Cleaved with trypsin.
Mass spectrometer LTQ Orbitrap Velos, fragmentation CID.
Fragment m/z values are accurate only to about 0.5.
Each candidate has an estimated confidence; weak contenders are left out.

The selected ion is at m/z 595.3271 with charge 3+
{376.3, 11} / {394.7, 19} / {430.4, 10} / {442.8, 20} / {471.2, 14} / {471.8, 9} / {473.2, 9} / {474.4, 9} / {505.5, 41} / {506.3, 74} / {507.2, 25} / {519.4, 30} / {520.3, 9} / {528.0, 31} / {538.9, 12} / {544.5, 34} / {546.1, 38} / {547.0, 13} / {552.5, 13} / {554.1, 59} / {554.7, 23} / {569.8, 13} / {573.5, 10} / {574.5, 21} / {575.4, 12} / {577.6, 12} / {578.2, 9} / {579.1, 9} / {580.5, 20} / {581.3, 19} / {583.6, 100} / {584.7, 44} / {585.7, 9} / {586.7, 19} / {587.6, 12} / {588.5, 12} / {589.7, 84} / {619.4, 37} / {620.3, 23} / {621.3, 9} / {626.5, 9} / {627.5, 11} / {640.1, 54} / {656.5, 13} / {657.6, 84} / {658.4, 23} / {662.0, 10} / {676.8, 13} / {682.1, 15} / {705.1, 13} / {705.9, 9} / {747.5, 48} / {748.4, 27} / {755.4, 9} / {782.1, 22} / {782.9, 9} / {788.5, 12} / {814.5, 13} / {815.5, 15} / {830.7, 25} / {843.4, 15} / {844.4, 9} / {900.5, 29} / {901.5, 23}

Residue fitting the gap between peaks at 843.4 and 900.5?
It works out to 57.1, which fits glycine (G) (residue mass 57.0).

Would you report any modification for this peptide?
Yes. Present: a TMT 6/10/11-plex tag on the N-terminus.

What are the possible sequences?
(+229.16)-QLWWGHQIPAYR
Probability: 99%

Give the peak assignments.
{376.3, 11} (none) / {394.7, 19} (none) / {430.4, 10} (none) / {442.8, 20} (y7^2) / {471.2, 14} (y8^2 or b2) / {471.8, 9} (none) / {473.2, 9} (none) / {474.4, 9} (none) / {505.5, 41} (none) / {506.3, 74} (y4) / {507.2, 25} (y4 iso1) / {519.4, 30} (b6^2) / {520.3, 9} (none) / {528.0, 31} (none) / {538.9, 12} (none) / {544.5, 34} (none) / {546.1, 38} (none) / {547.0, 13} (none) / {552.5, 13} (none) / {554.1, 59} (none) / {554.7, 23} (none) / {569.8, 13} (none) / {573.5, 10} (none) / {574.5, 21} (none) / {575.4, 12} (none) / {577.6, 12} (none) / {578.2, 9} (none) / {579.1, 9} (none) / {580.5, 20} (none) / {581.3, 19} (none) / {583.6, 100} (b7^2) / {584.7, 44} (none) / {585.7, 9} (none) / {586.7, 19} (none) / {587.6, 12} (none) / {588.5, 12} (none) / {589.7, 84} (none) / {619.4, 37} (y5) / {620.3, 23} (none) / {621.3, 9} (none) / {626.5, 9} (none) / {627.5, 11} (none) / {640.1, 54} (b8^2) / {656.5, 13} (none) / {657.6, 84} (y10^2) / {658.4, 23} (none) / {662.0, 10} (none) / {676.8, 13} (none) / {682.1, 15} (none) / {705.1, 13} (none) / {705.9, 9} (none) / {747.5, 48} (y6) / {748.4, 27} (y6 iso1) / {755.4, 9} (none) / {782.1, 22} (none) / {782.9, 9} (none) / {788.5, 12} (none) / {814.5, 13} (none) / {815.5, 15} (none) / {830.7, 25} (none) / {843.4, 15} (b4) / {844.4, 9} (b4 iso1) / {900.5, 29} (b5) / {901.5, 23} (none)

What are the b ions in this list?
b4, b5, b6, b7 and b8.

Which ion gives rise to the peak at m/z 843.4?
The signal at m/z 843.4 corresponds to b4, namely the first 4 residues (QLWW), charge 1+.

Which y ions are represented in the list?
y4, y5, y6, y7 and y10.